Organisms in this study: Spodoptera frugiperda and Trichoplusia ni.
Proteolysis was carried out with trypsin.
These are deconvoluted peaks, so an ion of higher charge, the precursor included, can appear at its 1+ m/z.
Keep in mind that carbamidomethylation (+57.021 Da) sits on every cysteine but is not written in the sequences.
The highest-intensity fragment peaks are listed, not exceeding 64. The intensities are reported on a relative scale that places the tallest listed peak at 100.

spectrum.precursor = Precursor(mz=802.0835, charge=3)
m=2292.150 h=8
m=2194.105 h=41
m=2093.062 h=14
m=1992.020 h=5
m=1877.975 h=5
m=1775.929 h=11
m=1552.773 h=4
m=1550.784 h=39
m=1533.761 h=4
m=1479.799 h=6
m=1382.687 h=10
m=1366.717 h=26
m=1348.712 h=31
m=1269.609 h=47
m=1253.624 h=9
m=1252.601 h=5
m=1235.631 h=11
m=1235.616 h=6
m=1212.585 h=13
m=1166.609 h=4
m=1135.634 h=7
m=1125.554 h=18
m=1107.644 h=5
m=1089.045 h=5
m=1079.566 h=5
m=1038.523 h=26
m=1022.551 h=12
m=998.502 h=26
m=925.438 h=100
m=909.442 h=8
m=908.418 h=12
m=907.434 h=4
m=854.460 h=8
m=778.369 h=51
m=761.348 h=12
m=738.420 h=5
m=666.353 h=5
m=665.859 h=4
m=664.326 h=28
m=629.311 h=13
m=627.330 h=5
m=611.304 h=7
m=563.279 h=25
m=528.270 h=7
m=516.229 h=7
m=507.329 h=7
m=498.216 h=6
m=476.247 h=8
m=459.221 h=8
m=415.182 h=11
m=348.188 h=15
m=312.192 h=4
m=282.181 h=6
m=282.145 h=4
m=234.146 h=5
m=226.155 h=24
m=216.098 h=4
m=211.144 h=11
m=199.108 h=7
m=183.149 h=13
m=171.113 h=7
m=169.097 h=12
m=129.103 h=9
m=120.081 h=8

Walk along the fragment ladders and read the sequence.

The uncharged mass of the precursor at m/z 802.0835 (3+) is 2403.229 Da.

Stepping through the y ions from the C-terminus, beginning from water plus a proton (19.018):
y2 234.146: +215.128 = tentatively K + S, order unknown
y3 348.188: +114.042 = N
y4 476.247: +128.059 = Q
y5 563.279: +87.032 = S
y6 664.326: +101.047 = T
y7 778.369: +114.043 = N
y8 925.438: +147.069 = F
y9 1038.523: +113.085 = L/I
y10 1125.554: +87.031 = S
y11 1212.585: +87.031 = S
y12 1269.609: +57.024 = G
y13 1382.687: +113.078 = L/I
y15 1550.784: +168.097 = tentatively A + P, order unknown
y17 1775.929: +225.145 = tentatively K + P, order unknown
y19 1992.020: +216.091 = tentatively D + T, or E + S, order unknown
y20 2093.062: +101.042 = T
y21 2194.105: +101.043 = T
Step from the final y ion to the whole peptide (MH+): 210.13 = tentatively L/I + P, order unknown

b-ion ladder, read starting at the N-terminus, from a single proton (1.007):
b2 211.144: +210.137 = tentatively L/I + P, order unknown
b3 312.192: +101.048 = T
b5 528.270: +216.078 = tentatively D + T, or E + S, order unknown
b6 629.311: +101.041 = T
b8 854.460: +225.149 = tentatively K + P, order unknown
b10 1022.551: +168.091 = tentatively A + P, order unknown
b11 1135.634: +113.083 = L/I
b ion 1366.717: +231.083 = tentatively A + C(+57.02), order unknown
b ion 1479.799: +113.082 = L/I

Given the precursor mass, the b ion at 528.270 and the y ion at 1992.020 break bonds that are 115.05 apart: D

Result: <gap 210.137>TTDT<gap 225.149><gap 168.091>LGSSLFNTSQN<gap 215.128>, incomplete where a mass is shown. L is written for L/I.

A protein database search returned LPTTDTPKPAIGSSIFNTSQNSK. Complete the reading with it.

The gap of 210.137 is LP, calculated 210.137.
The gap of 225.149 is PK, calculated 225.148.
The gap of 168.091 is PA, calculated 168.090.
The gap of 215.128 is SK, calculated 215.127.
Peptide mass: 2403.228 Da (calculated).

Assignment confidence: 99%
Labelled peaks: 120.08: imm F; 129.10: y1-H2O+; 169.10: internal PA; 171.11: internal IG; 183.15: a2+; 199.11: internal PT; 211.14: b2+; 216.10: internal NT; 226.16: internal PK; 234.15: y2+; 282.15: y5++; 282.18: internal PAI; 312.19: b3+; 348.19: y3+; 415.18: internal PTTD; 459.22: y4-NH3+; 476.25: y4+; 507.33: internal PKPAI; 516.23: internal PTTDT; 528.27: b5+; 563.28: y5+; 611.30: b6-H2O+; 629.31: b6+; 664.33: y6+; 761.35: y7-NH3+; 778.37: y7+; 854.46: b8+; 907.43: y8-H2O+; 908.42: y8-NH3+; 925.44: y8+; 1022.55: b10+; 1038.52: y9+; 1089.05: y21-NH3++; 1107.64: a11+; 1125.55: y10+; 1135.63: b11+; 1212.59: y11+; 1269.61: y12+; 1348.71: b14-H2O+; 1366.72: b14+; 1382.69: y13+; 1479.80: b15+; 1533.76: y15-NH3+; 1550.78: y15+; 1775.93: y17+; 1992.02: y19+; 2093.06: y20+; 2194.11: y21+